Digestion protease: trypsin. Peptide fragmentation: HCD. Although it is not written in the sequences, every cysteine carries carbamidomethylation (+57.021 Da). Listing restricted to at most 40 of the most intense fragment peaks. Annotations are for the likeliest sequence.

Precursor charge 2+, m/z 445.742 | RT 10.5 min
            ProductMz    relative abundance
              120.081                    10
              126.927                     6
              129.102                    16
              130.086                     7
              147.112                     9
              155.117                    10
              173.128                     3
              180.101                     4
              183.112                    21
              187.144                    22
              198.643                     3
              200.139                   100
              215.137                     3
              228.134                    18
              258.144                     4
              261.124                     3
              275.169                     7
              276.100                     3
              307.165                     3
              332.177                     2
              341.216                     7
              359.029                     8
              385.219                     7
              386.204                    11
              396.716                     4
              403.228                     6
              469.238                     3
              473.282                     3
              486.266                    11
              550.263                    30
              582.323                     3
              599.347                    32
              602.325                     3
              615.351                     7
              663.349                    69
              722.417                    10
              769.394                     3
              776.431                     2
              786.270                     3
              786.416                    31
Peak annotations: y(1) 147.112, y(2) 275.169, y(3) 403.228, y(4) 550.263, y(5) 663.349, y(5)++ 332.177, y(6) 776.431, b(2) 228.134, b(3) 341.216, y(1)-H2O 129.102, y(1)-NH3 130.086, y(2)-NH3 258.144, y(3)-H2O 385.219, y(3)-NH3 386.204, y(4)-CH4SO 486.266, y(5)-CH4SO 599.347, a(2) 200.139, internal LM[+15.9949] 261.124, internal M[+15.9949]Q 276.100
Assignment: NLLM[+15.9949]QQK
Confidence: 99%
Close rivals: none found
Mods: oxidation on M4
Calculated monoisotopic mass: 889.4691 Da
Backbone bonds with an ion: 6 of 6
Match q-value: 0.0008
Measured neutral mass: 889.469 Da